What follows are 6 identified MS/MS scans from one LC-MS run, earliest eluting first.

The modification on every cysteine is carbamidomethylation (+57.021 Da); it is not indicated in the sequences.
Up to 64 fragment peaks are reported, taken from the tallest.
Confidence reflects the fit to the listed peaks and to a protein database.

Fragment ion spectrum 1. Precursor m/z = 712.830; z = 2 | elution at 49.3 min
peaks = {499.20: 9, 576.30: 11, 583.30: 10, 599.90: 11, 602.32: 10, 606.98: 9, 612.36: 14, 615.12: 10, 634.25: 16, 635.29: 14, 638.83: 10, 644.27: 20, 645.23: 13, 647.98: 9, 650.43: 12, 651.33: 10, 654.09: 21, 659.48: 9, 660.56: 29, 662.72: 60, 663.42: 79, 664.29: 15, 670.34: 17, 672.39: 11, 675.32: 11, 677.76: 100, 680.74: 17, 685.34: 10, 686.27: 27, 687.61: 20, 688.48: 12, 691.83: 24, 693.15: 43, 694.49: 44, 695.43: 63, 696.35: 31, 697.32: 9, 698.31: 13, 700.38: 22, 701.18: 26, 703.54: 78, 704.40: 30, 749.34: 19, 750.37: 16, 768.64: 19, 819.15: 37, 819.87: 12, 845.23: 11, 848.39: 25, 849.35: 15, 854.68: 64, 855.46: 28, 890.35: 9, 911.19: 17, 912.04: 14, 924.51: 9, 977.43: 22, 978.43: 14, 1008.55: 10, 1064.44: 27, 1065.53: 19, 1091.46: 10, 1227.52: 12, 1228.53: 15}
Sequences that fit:
* VPYSEVDWDSAR selected as M+1 (prob. 99%)
Modifications: none; Calculated monoisotopic mass: 1422.6416 Da; Backbone bonds with an ion: 8 of 11; Measured neutral mass: 1423.645 Da (M+1 peak); Residues whose order the peaks leave open: W8-D9, S10-R12
Matched peaks:
634.25 y5
749.34 y6
848.39 y7
977.43 y8
1064.44 y9
1227.52 y10
662.72 y11++
576.30 b5
675.32 b6
1091.46 b9
703.54 precursor-H2O++
849.35 y7 M+1
978.43 y8 M+1
1065.53 y9 M+1

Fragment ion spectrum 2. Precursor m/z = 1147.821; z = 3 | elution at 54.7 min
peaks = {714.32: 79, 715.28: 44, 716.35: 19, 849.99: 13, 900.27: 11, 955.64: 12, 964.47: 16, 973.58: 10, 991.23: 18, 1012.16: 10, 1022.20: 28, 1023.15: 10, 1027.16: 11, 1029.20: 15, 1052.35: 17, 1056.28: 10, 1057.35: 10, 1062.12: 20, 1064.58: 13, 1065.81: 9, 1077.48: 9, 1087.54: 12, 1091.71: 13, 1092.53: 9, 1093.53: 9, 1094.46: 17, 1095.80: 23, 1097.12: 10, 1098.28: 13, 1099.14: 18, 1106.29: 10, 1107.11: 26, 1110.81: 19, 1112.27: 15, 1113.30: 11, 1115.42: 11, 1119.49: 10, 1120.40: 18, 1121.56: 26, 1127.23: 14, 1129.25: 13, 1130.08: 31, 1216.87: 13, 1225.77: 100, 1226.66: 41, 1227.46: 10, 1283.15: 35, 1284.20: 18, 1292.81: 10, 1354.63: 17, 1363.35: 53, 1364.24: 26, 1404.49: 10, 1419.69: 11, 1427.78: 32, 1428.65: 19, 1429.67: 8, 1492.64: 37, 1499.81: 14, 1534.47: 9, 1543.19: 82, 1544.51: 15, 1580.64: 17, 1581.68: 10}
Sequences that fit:
* SGIVTEECDPYFDQTGCQHPGCEPAYPTPK selected as M+1 (prob. 85%)
* something unlisted (prob. 15%)
Modifications: only the fixed ones; Calculated monoisotopic mass: 3439.4431 Da; Backbone bonds with an ion: 9 of 29; Measured neutral mass: 3440.441 Da (M+1 peak); Residues whose order the peaks leave open: S1-E6, P10-Y11, Q14-T15, G16-P20, G21-K30
Matched peaks:
1119.49 y10
849.99 y15++
964.47 y17++
1022.20 y18++
1095.80 y19++
1225.77 y21++
1283.15 y22++
1363.35 y23++
1427.78 y24++
991.23 b9
900.27 y16++ or b16++

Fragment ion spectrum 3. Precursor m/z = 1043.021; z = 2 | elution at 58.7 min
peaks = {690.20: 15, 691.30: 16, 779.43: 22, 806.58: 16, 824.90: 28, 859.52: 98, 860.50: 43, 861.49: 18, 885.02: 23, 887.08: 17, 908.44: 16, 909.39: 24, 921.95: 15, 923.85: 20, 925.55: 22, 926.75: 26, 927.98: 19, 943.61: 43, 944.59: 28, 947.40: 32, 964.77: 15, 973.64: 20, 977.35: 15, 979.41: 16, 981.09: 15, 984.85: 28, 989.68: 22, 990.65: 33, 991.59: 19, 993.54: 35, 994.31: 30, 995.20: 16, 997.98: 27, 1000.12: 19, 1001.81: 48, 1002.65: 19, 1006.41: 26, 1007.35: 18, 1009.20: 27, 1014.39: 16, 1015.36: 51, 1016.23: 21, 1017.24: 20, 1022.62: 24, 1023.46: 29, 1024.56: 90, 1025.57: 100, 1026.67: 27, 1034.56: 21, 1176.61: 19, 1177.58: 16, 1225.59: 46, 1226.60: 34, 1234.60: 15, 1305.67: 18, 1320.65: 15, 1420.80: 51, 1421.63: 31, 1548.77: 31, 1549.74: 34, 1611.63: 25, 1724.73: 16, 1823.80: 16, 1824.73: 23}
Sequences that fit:
* FSTTVKDEEGMPAFALVNK selected as M+1 (prob. 99%)
Modifications: none; Calculated monoisotopic mass: 2083.0296 Da; Backbone bonds with an ion: 11 of 18; Measured neutral mass: 2084.027 Da (M+1 peak); Residues whose order the peaks leave open: F1-S2, T3-V5, E9-G10, P12-A13, F14-A15, N18-K19
Matched peaks:
691.30 y6
859.52 y8
990.65 y9
1176.61 y11
1305.67 y12
1420.80 y13
1548.77 y14
925.55 y17++
779.43 b7
908.44 b8
1225.59 b11
1611.63 b15
806.58 b15++
1724.73 b16
1823.80 b17
973.64 y9-NH3
860.50 y8 M+1
991.59 y9 M+1
1177.58 y11 M+1
1226.60 b11 M+1
1421.63 y13 M+1
1549.74 y14 M+1

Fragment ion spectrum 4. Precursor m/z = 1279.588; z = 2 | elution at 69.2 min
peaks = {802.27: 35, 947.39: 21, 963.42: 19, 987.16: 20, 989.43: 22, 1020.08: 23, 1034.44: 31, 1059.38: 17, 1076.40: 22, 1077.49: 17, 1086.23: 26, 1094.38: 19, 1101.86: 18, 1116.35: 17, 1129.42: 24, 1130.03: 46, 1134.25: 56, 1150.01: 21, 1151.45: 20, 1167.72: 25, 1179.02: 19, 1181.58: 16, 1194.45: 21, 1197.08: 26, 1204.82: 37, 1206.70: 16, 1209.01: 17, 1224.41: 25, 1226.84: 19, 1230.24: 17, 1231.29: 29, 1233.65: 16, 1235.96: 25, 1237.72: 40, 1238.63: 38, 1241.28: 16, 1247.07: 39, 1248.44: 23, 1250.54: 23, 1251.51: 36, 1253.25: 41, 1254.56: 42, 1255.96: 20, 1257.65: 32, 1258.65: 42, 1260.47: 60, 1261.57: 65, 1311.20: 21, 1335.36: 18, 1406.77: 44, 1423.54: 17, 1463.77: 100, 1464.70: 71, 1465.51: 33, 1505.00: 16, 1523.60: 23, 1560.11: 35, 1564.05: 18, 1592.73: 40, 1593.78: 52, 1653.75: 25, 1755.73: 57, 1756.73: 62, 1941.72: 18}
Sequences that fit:
* DAISTENAYEGPQFSDLDESLQK selected as M+1 (prob. 90%)
Modifications: none; Calculated monoisotopic mass: 2556.1504 Da; Backbone bonds with an ion: 9 of 22; Measured neutral mass: 2557.161 Da (M+1 peak); Residues whose order the peaks leave open: D1-I3, T5-A8, S15-K23
Matched peaks:
1034.44 y9
1181.58 y10
1406.77 y12
1463.77 y13
1592.73 y14
1755.73 y15
1086.23 y19++
1129.42 y20++
802.27 b8
1094.38 b10
1151.45 b11
1248.44 b12
1523.60 b14
1076.40 b10-H2O
947.39 y8 or b9-H2O
1464.70 y13 M+1
1756.73 y15 M+1

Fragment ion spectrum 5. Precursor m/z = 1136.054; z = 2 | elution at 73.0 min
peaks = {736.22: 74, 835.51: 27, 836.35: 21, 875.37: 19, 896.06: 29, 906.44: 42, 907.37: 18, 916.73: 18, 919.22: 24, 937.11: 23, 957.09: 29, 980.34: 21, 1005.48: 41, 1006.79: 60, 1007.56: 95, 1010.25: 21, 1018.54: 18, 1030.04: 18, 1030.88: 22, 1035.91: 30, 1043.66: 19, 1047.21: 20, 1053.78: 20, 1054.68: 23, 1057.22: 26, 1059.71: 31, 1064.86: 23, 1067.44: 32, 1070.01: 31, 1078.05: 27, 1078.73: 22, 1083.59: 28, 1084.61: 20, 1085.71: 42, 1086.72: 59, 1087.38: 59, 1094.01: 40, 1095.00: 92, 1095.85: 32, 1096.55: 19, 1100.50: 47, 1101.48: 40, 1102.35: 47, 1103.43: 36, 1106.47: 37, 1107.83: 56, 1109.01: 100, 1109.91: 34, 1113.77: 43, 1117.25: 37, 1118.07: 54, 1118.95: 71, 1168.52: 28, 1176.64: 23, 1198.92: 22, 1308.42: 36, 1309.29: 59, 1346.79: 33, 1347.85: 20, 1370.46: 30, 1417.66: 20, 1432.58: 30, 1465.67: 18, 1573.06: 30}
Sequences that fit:
* ASVPALGLETYYVAVGQDCEK selected as M+1 (prob. 90%)
Modifications: only the fixed ones; Calculated monoisotopic mass: 2269.0936 Da; Backbone bonds with an ion: 6 of 20; Measured neutral mass: 2270.093 Da (M+1 peak); Residues whose order the peaks leave open: A1-E9, T10-Y11, G16-K21
Matched peaks:
736.22 y6
835.51 y7
906.44 y8
1005.48 y9
1168.52 y10
1432.58 y12
1417.66 b14-H2O
907.37 y8 M+1

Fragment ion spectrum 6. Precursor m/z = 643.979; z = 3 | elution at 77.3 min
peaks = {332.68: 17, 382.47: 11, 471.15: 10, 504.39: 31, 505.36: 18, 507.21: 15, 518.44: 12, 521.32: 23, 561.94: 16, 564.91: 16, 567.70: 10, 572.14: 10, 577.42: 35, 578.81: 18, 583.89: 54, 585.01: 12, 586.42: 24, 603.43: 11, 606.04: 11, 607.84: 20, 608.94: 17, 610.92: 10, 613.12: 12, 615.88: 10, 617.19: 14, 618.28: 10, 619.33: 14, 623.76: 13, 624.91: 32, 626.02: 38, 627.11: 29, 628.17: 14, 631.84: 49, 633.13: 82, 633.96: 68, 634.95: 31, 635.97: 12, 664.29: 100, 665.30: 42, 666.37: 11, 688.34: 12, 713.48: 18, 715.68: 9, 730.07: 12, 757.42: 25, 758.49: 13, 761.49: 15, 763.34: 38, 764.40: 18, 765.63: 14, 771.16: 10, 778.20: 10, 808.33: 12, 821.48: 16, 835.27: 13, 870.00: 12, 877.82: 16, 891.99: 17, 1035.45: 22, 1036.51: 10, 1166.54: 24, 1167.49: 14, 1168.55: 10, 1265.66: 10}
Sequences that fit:
* IGSNVSSYINMVCDTLR selected as M+1 (prob. 90%)
Modifications: only the fixed ones; Calculated monoisotopic mass: 1927.9132 Da; Backbone bonds with an ion: 8 of 16; Measured neutral mass: 1928.915 Da (M+1 peak); Residues whose order the peaks leave open: I1-V5, S6-Y8, I9-N10, D14-T15
Matched peaks:
504.39 y4
664.29 y5
332.68 y5++
763.34 y6
730.07 y12++
471.15 b5
808.33 b8
1035.45 b10
518.44 b10++
1166.54 b11
583.89 b11++
1265.66 b12
633.13 b12++
713.48 b13++
821.48 b15++
877.82 b16++
665.30 y5 M+1
764.40 y6 M+1
1036.51 b10 M+1
1167.49 b11 M+1

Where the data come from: Enzyme used for proteolysis: trypsin. Method used for fragmentation: CID. MS2 resolution: low (0.5 m/z tolerance).